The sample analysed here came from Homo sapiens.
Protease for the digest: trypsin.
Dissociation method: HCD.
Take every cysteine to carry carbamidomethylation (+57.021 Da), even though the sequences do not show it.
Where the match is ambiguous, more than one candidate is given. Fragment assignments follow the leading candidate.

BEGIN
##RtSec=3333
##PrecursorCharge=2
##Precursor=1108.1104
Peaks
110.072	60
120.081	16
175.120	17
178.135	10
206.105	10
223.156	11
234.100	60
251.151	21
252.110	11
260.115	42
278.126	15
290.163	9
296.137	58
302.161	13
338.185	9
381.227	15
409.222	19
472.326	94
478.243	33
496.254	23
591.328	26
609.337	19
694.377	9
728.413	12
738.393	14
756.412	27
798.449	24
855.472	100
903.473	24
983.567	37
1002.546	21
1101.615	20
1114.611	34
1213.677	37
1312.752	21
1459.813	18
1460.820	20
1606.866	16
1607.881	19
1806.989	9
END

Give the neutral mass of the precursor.
2214.206 Da, which is the difference m/z − 1.00728 multiplied by 2.

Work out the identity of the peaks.
175.120 (y1 +R), 472.326 (y4 +ALL), 798.449 (y7 +PND), 855.472 (y8 +G), 983.567 (y9 +K), 1114.611 (y10 +M), 1213.677 (y11 +V), 1312.752 (y12 +V), 1459.813 (y13 +F), 1806.989 (y16 +SLF), 296.137 (b3 +GTH), 409.222 (b4 +L), 496.254 (b5 +S), 609.337 (b6 +L), 756.412 (b7 +F), 903.473 (b8 +F), 1002.546 (b9 +V), 1101.615 (b10 +V), 278.126 (b3-H2O), 478.243 (b5-H2O), 591.328 (b6-H2O), 738.393 (b7-H2O), 381.227 (a4), 728.413 (a7), 223.156 (int HL-CO), 251.151 (int HL), 338.185 (int HLS), 110.072 (immonium H), 120.081 (immonium F), 1460.820 (y13 M+1)

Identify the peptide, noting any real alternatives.
1. GTHLSLFFVVMKGPNDALLR	secure

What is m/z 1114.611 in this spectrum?
The signal at m/z 1114.611 corresponds to y10, namely the last 10 residues (MKGPNDALLR), charge 1+.